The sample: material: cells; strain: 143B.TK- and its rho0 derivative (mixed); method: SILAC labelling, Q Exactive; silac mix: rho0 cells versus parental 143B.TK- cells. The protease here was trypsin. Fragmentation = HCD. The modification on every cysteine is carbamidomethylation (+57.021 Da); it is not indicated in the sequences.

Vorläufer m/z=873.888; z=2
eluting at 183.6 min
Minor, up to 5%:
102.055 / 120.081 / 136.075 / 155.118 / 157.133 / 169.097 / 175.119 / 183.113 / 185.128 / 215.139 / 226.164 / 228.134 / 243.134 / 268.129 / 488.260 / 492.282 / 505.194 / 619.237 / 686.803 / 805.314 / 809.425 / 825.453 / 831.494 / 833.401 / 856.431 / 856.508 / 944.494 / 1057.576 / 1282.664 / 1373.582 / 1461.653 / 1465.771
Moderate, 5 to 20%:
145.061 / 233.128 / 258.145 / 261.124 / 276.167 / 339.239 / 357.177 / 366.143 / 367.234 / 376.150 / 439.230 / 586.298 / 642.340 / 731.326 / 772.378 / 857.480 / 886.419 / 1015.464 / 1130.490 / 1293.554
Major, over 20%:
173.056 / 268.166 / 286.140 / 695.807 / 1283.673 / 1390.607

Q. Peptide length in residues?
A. Residue count: 13.

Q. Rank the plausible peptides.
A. [+43.0058]-ELAPYDENWFYTR
Confidence: confident, 99%

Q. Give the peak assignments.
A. 102.055 imm. E, 120.081 imm. F, 136.075 imm. Y, 145.061 a1, 157.133 internal LA-CO, 169.097 internal AP, 173.056 b1, 175.119 y1, 185.128 internal LA, 233.128 internal PY-CO, 258.145 a2, 261.124 internal PY, 268.129 b2-H2O, 276.167 y2, 286.140 b2, 357.177 b3, 376.150 internal PYD, 439.230 y3, 505.194 internal PYDE, 586.298 y4, 619.237 internal PYDEN, 686.803 y10-H2O 2+, 695.807 y10 2+, 731.326 y11 2+, 772.378 y5, 805.314 internal PYDENW, 886.419 y6, 1015.464 y7, 1130.490 y8, 1293.554 y9, 1373.582 y10-NH3, 1390.607 y10, 1461.653 y11

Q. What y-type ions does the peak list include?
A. y1, y2, y3, y4, y5, y6, y7, y8, y9, y10 and y11.

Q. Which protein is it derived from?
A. Small ribosomal subunit protein eS19 (RPS19, P39019), residues 44 to 56.

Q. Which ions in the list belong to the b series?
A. b1, b2 and b3.